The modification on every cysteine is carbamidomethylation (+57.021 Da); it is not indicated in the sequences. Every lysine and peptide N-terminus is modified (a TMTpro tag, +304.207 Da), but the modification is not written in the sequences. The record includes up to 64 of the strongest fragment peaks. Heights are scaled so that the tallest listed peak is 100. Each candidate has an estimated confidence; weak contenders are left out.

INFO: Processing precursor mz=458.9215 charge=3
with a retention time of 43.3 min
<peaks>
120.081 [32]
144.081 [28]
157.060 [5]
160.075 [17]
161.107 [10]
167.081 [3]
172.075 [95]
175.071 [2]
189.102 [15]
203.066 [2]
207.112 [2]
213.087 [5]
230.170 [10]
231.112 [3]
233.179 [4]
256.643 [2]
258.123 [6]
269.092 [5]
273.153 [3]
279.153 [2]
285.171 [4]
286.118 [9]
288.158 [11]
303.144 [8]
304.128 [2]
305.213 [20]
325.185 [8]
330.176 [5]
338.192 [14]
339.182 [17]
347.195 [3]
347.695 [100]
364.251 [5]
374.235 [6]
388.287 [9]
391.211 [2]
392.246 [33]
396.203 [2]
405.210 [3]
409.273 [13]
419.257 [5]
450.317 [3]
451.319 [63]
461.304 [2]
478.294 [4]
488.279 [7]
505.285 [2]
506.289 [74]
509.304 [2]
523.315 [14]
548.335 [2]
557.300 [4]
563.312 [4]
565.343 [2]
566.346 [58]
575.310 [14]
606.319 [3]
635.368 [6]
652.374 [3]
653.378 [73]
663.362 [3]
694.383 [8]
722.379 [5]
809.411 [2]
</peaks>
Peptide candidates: {"SNS(-18.01)FSDK": "90%"}
Elemental formula: C48[13C]14H97N11[15N]4O19 | Error: -0.7 ppm | Protein: Cytoplasmic dynein 2 intermediate chain 1 (DYNC2I1, Q8WVS4) | Species: Homo sapiens | Observed mass: 1373.743 Da | Stretches of unproven order: none
Explained peaks: 120.081: imm F, 175.071: int SD-CO, 203.066: int SD, 286.118: int S(-18.01)FS-H2O, 304.128: int S(-18.01)FS, 305.213: cleaved tag, 364.251: a1+, 392.246: b1+, 451.319: y1+, 478.294: a2+, 488.279: b2-H2O+, 506.289: b2+, 548.335: y2-H2O+, 557.300: b3-H2O+, 566.346: y2+, 575.310: b3+, 635.368: y3-H2O+, 653.378: y3+, 694.383: a4+, 722.379: b4+, 809.411: b5+

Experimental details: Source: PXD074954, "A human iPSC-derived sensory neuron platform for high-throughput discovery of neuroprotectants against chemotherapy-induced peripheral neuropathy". The origin of the sample is Homo sapiens. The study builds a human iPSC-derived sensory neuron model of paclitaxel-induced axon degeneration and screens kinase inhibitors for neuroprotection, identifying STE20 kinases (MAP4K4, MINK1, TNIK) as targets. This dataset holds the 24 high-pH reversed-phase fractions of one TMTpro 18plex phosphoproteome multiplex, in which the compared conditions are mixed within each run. Sample details: run type: fraction series; extract: Fe-NTA phosphopeptide enrichment; fraction: 6. Digestion was done with trypsin. Measured on Orbitrap Ascend (HCD).